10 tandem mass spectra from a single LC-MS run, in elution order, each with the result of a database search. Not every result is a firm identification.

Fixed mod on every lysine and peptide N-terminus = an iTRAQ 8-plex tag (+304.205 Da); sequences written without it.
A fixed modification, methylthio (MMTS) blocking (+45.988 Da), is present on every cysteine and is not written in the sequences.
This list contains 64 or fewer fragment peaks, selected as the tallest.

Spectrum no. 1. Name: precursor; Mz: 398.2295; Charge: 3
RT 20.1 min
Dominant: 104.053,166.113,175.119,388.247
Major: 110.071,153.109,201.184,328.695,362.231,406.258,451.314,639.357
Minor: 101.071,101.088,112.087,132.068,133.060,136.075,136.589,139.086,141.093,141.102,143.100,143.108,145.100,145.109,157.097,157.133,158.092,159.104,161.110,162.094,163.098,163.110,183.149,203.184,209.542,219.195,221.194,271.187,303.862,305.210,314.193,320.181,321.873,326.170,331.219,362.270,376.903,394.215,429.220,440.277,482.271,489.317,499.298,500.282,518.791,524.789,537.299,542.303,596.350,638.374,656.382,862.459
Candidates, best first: {"TMPLDRR": "uncertain"}
Labelled peaks: 104.053 (immonium M) | 112.087 (immonium R-17) | 158.092 (y1-17) | 166.113 (y2(2+)) | 175.119 (y1) | 305.210 (tag ion) | 314.193 (y2-17) | 320.181 (y5-17(2+)) | 326.170 (internal PLD) | 328.695 (y5(2+)) | 331.219 (y2) | 394.215 (y6(2+)) | 406.258 (b1) | 429.220 (y3-17) | 482.271 (internal PLDR) | 537.299 (b2) | 542.303 (y4-17) | 638.374 (y5-18) | 639.357 (y5-17) | 656.382 (y5) | 862.459 (b5)

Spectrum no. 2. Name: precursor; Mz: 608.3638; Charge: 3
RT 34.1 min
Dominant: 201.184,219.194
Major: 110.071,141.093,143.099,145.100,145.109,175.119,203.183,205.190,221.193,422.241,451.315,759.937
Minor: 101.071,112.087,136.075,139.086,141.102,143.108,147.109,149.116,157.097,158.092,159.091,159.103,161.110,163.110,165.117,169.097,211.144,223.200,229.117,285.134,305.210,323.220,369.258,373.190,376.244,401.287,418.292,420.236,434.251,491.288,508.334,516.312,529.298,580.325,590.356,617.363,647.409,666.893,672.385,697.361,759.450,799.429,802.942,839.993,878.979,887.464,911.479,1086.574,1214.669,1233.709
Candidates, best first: {"WVVENQVGRK": "outside chance"}
Labelled peaks: 101.071 (immonium Q) | 112.087 (immonium R-17) | 159.091 (immonium W) | 305.210 (tag ion) | 451.315 (y1) | 491.288 (b1) | 590.356 (b2) | 617.363 (y8(2+)) | 647.409 (y3-17) | 666.893 (y9(2+)) | 1233.709 (y8)

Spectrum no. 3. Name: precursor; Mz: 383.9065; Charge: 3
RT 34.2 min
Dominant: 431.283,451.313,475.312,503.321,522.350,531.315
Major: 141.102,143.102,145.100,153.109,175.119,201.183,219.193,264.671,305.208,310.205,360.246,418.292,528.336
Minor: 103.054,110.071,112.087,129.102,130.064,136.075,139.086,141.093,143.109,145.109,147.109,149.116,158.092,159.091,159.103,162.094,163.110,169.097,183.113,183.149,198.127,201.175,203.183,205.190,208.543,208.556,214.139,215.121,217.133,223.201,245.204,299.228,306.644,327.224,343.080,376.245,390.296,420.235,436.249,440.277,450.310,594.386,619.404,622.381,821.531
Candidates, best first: unknown

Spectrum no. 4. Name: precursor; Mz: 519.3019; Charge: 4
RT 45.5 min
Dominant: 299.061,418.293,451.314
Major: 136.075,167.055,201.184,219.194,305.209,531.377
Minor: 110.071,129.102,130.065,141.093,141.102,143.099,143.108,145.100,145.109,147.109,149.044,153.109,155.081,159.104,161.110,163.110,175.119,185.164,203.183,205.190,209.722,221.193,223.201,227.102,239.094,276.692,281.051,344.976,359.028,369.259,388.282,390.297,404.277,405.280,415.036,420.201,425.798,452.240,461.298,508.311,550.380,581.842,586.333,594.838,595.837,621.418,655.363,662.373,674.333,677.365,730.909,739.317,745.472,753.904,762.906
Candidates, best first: {"ILVDNRFM(+15.99)TNVK": "probable"}
Formula: C78[13C]14H156N24[15N]2O25S
Error: -3.9 ppm
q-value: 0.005
From protein: Dihydrolipoyl dehydrogenase (LOC123180603, A0A3B5XW54)
Labelled peaks: 305.209 (tag ion) | 390.297 (a1) | 418.293 (b1) | 451.314 (y1) | 508.311 (b6(2+)) | 531.377 (b2) | 550.380 (y2) | 581.842 (b7(2+)) | 655.363 (b8(2+)) | 745.472 (b4) | 753.904 (b10-18(2+)) | 762.906 (b10(2+))

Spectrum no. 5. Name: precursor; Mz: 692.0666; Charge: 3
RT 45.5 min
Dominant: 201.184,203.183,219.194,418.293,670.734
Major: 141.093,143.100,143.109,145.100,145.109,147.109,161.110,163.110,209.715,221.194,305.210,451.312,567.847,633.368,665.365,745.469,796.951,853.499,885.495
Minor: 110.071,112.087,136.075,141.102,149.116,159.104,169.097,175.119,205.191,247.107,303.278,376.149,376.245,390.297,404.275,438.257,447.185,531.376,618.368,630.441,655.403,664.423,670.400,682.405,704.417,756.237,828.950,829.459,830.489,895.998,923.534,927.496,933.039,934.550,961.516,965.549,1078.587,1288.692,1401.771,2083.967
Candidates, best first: not identified

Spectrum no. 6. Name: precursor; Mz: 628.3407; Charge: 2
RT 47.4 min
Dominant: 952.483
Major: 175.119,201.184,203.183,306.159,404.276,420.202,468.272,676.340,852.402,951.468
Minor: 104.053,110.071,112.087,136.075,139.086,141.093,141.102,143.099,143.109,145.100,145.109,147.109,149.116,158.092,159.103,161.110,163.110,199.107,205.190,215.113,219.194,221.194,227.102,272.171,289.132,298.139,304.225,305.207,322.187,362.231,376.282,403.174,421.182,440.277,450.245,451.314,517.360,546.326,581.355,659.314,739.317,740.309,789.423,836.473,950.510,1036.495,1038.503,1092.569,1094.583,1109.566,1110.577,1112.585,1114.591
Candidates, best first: {"VIGFDNMR": "secure"}
Formula: C48[13C]7H90N15[15N]O15S
Error: -2.3 ppm
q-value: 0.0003
Labelled peaks: 104.053 (immonium M) | 112.087 (immonium R-17) | 158.092 (y1-17) | 175.119 (y1) | 289.132 (y2-17) | 306.159 (y2) | 376.282 (a1) | 403.174 (y3-17) | 404.276 (b1) | 420.202 (y3) | 517.360 (b2) | 739.317 (y6) | 836.473 (b5) | 852.402 (y7) | 950.510 (b6)

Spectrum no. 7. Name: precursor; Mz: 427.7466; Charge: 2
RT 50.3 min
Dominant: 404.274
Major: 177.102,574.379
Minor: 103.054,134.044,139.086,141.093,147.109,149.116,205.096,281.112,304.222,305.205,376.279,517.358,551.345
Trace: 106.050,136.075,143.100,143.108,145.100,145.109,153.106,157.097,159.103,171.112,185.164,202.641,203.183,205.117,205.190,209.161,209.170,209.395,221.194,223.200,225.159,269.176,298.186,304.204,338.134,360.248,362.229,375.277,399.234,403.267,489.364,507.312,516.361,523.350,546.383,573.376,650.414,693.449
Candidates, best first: unidentified

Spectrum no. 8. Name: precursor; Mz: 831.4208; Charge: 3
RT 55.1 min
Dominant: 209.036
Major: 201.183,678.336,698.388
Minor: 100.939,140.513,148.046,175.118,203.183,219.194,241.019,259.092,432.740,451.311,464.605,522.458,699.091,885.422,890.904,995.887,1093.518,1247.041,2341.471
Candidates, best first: not identified

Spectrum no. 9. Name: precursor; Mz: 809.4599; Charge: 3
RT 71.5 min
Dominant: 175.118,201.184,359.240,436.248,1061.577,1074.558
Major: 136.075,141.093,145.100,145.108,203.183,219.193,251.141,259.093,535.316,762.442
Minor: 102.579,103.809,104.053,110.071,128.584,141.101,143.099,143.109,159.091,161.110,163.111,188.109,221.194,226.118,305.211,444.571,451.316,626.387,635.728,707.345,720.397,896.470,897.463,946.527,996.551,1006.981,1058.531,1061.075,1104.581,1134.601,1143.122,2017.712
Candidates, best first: {"MVGGLGKTPQEVFDALR": "probable"}
Formula: C94[13C]14H180N28[15N]2O30S
Error: -1.4 ppm
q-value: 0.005
Labelled peaks: 104.053 (immonium M) | 175.118 (y1) | 305.211 (tag ion) | 359.240 (y3) | 436.248 (b1) | 535.316 (b2) | 626.387 (b7(2+)) | 720.397 (y6) | 762.442 (b5) | 946.527 (y15(2+)) | 1061.075 (b15-18(2+)) | 1061.577 (b15-17(2+)) | 1074.558 (y9)

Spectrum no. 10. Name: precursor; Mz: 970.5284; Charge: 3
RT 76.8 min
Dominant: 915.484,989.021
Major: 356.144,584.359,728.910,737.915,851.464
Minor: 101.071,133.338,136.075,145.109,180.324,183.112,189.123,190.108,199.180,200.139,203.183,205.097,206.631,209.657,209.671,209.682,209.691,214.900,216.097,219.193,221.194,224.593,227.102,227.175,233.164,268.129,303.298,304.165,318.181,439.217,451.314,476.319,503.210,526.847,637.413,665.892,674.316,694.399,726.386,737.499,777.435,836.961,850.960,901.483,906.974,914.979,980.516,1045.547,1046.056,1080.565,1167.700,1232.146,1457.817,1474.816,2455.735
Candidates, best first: no reliable match

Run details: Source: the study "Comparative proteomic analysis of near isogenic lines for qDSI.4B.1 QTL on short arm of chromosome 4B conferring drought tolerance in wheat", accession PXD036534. Species: Triticum aestivum. Near-isogenic wheat lines differing at the drought tolerance QTL qDSI.4B.1 on chromosome 4BS (tolerant versus susceptible isolines) were grown under well-watered or drought stress conditions, and flag leaves were sampled 7 days after anthesis. Leaf proteomes were compared by iTRAQ 8-plex labelling to find proteins behind the tolerance, with three biological replicates. Peptides were generated by digestion with trypsin. For these measurements the instrument was Q Exactive HF.